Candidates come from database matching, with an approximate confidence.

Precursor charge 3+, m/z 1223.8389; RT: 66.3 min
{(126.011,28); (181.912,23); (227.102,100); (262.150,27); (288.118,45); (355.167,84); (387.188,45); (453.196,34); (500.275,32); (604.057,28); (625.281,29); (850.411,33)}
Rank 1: VTDALPEPEPPGAM[Oxidation]AAS[Phospho]EDEEEEEEALEAM[Oxidation]QSR
Match confidence: 45%
Runners-up: VTDALPEPEPPGAM[Oxidation]AASEDEEEEEEALEAM[Oxidation]QS[Phospho]R (15%)
Same sequence; the site is what is uncertain.
What each peak is, assuming the first: 288.118: internal-TDA; 387.188: b4; 453.196: internal-PEPE; 850.411: y7; 500.275: b5; 262.150: y2

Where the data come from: Sample origin: Homo sapiens. Sample details: material: cancer cell line. enzyme=trypsin. Note that the instrument was Q Exactive Plus.